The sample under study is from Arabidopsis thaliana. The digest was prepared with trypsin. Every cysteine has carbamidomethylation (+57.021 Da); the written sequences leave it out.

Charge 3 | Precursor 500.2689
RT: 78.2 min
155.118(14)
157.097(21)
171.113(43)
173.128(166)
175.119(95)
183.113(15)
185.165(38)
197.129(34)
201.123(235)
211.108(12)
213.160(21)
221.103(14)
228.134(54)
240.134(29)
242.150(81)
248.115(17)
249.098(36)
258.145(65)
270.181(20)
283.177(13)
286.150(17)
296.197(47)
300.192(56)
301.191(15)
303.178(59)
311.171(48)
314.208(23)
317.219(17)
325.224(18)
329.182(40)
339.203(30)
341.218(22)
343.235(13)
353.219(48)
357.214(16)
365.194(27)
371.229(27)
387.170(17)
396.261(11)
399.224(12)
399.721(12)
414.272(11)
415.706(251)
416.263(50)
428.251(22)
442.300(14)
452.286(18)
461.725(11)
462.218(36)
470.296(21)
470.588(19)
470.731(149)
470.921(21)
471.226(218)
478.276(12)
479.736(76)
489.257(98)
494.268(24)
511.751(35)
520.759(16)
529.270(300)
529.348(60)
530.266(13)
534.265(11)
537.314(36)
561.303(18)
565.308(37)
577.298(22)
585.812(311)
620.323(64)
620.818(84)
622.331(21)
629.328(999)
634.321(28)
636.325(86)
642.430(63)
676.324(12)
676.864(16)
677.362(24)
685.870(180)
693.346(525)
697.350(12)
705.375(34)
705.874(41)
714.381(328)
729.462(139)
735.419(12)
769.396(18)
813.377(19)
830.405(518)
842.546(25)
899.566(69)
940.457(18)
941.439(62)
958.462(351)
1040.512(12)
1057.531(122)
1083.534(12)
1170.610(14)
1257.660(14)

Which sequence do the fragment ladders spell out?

The precursor's neutral mass is 1497.785 Da, given m/z 500.2689 and charge 3+.

y ions: C-terminus first, starting mass water plus a proton (19.018):
y1 175.119: +156.101 = R
y2 303.178: +128.059 = Q
y3 489.257: +186.079 = W
y4 636.325: +147.068 = F
y5 693.346: +57.021 = G
y6 830.405: +137.059 = H
y7 958.462: +128.057 = Q
y8 1057.531: +99.069 = V
y9 1170.610: +113.079 = L/I
MH+ minus the last y ion: 328.18 = a gap, not read here

b series (read from the N-terminus; start 1.007, a proton):
b? 242.150: +241.143 = possibly L/I + Q (order not shown)
b? 329.182: +87.032 = S

Reading, N- to C-terminus: (241.143 Da)SLVQHGFWQR (unresolved stretches are given as masses). Mass does not tell L from I, so L stands for either.

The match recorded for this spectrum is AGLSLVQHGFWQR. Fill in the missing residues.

The gap of 241.143 is AGL, calculated 241.143.
The whole peptide comes to 1497.784 Da, against 1497.785 measured.

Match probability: 99%
Peaks accounted for:
internal GL: 171.113
internal LS-CO: 173.128
y1: 175.119
internal LS-H2O: 183.113
internal LV-CO: 185.165
internal LS: 201.123
internal LV: 213.160
internal VQ: 228.134
internal GLS-H2O: 240.134
b3: 242.150
internal GLS: 258.145
y2-NH3: 286.150
internal LSL-H2O: 296.197
internal SLV: 300.192
y2: 303.178
b4-H2O: 311.171
internal LSL: 314.208
b4: 329.182
internal LVQ: 341.218
internal VQH: 365.194
internal GLSL: 371.229
y6^2: 415.706
internal SLVQ: 428.251
y7-NH3^2: 471.226
internal LVQH: 478.276
y7^2: 479.736
y3: 489.257
precursor-H2O^3: 494.268
y8-NH3^2: 520.759
y8^2: 529.270
y9-NH3^2: 577.298
y9^2: 585.812
y10-H2O^2: 620.323
y10-NH3^2: 620.818
y10^2: 629.328
y4: 636.325
y5-NH3: 676.324
y11-H2O^2: 676.864
y11-NH3^2: 677.362
y11^2: 685.870
y5: 693.346
y12-H2O^2: 705.375
y12-NH3^2: 705.874
y12^2: 714.381
y6-NH3: 813.377
y6: 830.405
y7-NH3: 941.439
y7: 958.462
y8-NH3: 1040.512
y8: 1057.531
y9: 1170.610